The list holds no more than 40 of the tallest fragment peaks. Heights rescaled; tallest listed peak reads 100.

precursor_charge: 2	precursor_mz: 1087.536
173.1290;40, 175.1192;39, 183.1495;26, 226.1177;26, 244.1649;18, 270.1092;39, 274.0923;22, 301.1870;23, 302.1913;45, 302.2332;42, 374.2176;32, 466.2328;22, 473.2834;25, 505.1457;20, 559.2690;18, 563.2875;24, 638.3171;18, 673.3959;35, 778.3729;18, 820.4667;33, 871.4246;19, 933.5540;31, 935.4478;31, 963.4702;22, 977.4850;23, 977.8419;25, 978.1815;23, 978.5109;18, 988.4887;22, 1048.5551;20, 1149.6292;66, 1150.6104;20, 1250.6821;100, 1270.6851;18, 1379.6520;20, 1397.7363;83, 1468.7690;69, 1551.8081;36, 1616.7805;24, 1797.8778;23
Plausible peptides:
  LAQDMM(ox)AFTTDLFSLVAQR [60%]
  LAQDM(ox)MAFTTDLFSLVAQR [35%]
These differ only in where the modification sits.
Measured neutral mass: 2173.057 Da
Assigned peaks for the first candidate: 175.1192 -> y1 +R, 374.2176 -> y3 +AQ, 473.2834 -> y4 +V, 673.3959 -> y6 +SL, 820.4667 -> y7 +F, 933.5540 -> y8 +L, 1149.6292 -> y10 +TD, 1250.6821 -> y11 +T, 1397.7363 -> y12 +F, 1468.7690 -> y13 +A, 1551.8081 -> y14-CH4SO, 1797.8778 -> y16-CH4SO

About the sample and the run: Species: Ursus arctos arctos. Plasma proteomics of wild subadult Scandinavian brown bears sampled during hibernation (winter) and in the active state (summer). Paired winter and summer samples from the same bears allow identification of proteins linked to hibernation physiology. Digestion protease: trypsin. Recorded with HCD fragmentation (instrument: Q Exactive HF).